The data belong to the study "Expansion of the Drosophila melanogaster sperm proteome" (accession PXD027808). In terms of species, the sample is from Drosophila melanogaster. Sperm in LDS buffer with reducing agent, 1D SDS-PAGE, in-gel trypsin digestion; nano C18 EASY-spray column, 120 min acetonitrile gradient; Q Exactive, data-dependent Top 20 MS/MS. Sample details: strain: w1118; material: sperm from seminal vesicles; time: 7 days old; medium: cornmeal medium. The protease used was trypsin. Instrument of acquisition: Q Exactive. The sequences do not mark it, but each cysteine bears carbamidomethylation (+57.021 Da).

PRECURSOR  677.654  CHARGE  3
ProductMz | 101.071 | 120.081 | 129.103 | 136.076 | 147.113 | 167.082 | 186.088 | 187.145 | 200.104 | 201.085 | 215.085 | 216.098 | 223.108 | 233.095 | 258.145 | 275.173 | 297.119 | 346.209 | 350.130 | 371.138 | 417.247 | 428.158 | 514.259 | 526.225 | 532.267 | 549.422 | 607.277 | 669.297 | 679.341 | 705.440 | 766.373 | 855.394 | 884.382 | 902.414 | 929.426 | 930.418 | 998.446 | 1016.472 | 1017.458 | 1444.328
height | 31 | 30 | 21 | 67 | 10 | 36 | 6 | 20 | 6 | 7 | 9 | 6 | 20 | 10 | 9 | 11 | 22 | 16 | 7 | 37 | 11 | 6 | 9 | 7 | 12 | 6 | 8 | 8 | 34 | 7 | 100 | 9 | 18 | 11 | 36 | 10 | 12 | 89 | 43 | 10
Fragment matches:
y1: 147.113
y2: 275.173
y3: 346.209
y4: 417.247
y5: 532.267
y6: 679.341
y7: 766.373
y8: 929.426
y9: 1016.472
b8: 902.414
y1-H2O: 129.103
y2-NH3: 258.145
y5-H2O: 514.259
b3-H2O: 371.138
b4-H2O: 428.158
b6-H2O: 669.297
b8-H2O: 884.382
a2: 233.095
QG internal: 186.088
AQ internal: 200.104
NT internal: 216.098
Q immonium: 101.071
F immonium: 120.081
Y immonium: 136.076
Candidate peptides:
- EMQGQLNTLSYSFDAAQK - 99%
Monoisotopic mass: 2029.9415 Da
Intensity explained: 72%
Precursor neutral mass: 2029.940 Da